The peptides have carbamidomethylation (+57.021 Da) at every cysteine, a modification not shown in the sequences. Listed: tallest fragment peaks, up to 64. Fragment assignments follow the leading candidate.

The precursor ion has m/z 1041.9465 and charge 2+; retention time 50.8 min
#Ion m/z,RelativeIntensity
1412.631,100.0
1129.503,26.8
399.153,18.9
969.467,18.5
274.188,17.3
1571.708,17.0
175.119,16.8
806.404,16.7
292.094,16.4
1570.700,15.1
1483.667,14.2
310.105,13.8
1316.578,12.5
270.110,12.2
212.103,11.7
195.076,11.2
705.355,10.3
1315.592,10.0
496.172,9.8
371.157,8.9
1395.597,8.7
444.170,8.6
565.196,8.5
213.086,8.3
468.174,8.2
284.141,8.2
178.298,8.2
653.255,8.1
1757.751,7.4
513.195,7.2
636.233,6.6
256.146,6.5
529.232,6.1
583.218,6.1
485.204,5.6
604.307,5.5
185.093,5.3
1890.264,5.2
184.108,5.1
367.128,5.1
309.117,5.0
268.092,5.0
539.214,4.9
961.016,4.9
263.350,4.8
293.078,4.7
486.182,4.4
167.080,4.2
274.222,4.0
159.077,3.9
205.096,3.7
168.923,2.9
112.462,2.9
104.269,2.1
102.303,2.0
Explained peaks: y11 (1412.631), y9 (1129.503), int. PDGE (399.153), y8 (969.467), y2 (274.188), y13 isotope (1571.708), y1 (175.119), y7 (806.404), y13 (1570.700), y12 (1483.667), b3-17 (310.105), int. PDG (270.110), b2 (212.103), b2-17 (195.076), y6 (705.355), b5-17 (496.172), y11-17 (1395.597), int. PWC (444.170), int. PD (213.086), int. PW (284.141), b7-18 (653.255), b5 (513.195), int. PW-28 (256.146), a5 (485.204), y5 (604.307), int. PD-28 (185.093), a2 (184.108), b4-17 (367.128), b3-18 (309.117), int. PDGES (486.182), int. SA (159.077)
Rank 1: NPDGESAPWCYTTNSEVR
Estimated confidence: very strong
Runners-up: n/a
Mods: only the fixed ones; Calculated monoisotopic mass: 2081.8749 Da; Cleavages seen: 11 of 17; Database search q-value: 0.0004; Protein match: Plasminogen (PLG, A0A6J2DWR4); Residues: 326-343

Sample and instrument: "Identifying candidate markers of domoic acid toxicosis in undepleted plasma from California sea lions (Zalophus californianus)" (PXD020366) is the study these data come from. The biological material was derived from Zalophus californianus. Plasma diluted, reduced (DTT), alkylated (chloroacetamide), LysC/trypsin digested, C18 spin-column cleanup; nanoLC C18 65 min gradient on Orbitrap Fusion Lumos, positive mode, data-dependent HCD, high-resolution MS1 and MS2, label-free MS1 quantification. Enzyme: trypsin. Spectra from Orbitrap Fusion Lumos.